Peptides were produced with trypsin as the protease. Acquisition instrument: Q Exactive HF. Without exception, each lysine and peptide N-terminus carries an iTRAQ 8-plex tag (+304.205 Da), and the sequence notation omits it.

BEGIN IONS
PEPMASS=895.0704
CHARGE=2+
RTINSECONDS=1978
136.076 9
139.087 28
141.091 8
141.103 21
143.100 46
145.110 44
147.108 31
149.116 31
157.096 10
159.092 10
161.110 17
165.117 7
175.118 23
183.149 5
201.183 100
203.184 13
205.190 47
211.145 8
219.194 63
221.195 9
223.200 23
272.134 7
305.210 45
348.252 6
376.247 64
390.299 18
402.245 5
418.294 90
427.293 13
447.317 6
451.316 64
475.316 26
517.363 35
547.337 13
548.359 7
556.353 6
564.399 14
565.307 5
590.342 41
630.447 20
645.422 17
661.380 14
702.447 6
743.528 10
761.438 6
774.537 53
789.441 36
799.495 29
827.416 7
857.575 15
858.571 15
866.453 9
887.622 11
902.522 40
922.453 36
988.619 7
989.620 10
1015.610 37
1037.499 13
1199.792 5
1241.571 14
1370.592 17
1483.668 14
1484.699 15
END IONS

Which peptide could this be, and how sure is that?
  AVDAQLLPLIK: 99%

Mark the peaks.
- y1, 451.316
- y2, 564.399
- y4, 774.537
- y5, 887.622
- y8, 1199.792
- b1, 376.247
- b2, 475.316
- b3, 590.342
- b4, 661.380
- b5, 789.441
- b6, 902.522
- b7, 1015.610
- a1, 348.252
- a2, 447.317
- a5, 761.438
- intact tag, 305.210
Likely co-fragmented peptide: IEGFDGNWYLNR (2+, m/z 894.46): y1 175.118, y3 402.245, b2 547.337, y4 565.307, b5 866.453, y7 922.453, y10 1241.571